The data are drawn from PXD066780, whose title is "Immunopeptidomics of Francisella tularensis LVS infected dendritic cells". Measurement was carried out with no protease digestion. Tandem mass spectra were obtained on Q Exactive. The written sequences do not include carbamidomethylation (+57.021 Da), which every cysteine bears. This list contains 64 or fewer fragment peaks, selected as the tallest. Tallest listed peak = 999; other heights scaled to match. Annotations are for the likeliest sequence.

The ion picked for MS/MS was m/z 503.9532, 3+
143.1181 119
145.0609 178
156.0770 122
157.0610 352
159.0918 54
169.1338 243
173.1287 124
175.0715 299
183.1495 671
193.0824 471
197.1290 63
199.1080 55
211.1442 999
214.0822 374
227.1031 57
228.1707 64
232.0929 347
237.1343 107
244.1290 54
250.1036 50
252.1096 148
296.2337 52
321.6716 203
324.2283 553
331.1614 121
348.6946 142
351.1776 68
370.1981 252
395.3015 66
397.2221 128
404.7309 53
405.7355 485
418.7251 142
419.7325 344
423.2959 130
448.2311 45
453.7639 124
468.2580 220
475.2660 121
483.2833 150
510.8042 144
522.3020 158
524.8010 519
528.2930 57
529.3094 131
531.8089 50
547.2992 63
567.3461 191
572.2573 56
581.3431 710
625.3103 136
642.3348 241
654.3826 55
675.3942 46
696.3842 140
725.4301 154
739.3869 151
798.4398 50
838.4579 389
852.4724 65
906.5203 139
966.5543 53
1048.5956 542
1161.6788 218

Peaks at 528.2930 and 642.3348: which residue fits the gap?
The interval measures 114.0418 and matches asparagine (N), residue mass 114.0429.

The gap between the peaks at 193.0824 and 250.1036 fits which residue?
A residue mass of 57.0215, that of glycine (G), matches the observed gap of 57.0212.

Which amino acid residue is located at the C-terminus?
Serine (S).

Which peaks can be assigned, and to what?
193.08 is y2 | 250.10 is y3 | 528.29 is b4 | 642.33 is b5 | 321.67 is b5(2+) | 739.39 is b6 | 370.20 is b6(2+) | 838.46 is b7 | 419.73 is b7(2+) | 468.26 is b8(2+) | 1048.60 is b9 | 524.80 is b9(2+) | 1161.68 is b10 | 581.34 is b10(2+) | 175.07 is y2-H2O | 232.09 is y3-H2O | 331.16 is y4-H2O | 654.38 is y7-H2O | 625.31 is b5-NH3 | 145.06 is int GS | 169.13 is int PV-CO | 183.15 is int PL-CO | 197.13 is int PV | 211.14 is int PL | 228.17 is int KV | 237.13 is int VH | 244.13 is int VGS | 252.11 is int HN | 324.23 is int PLI | 351.18 is int VHN | 423.30 is int VPLI | 448.23 is int VHNP

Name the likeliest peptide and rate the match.
YKVHNPVPLIVGSS
Est. probability: 99%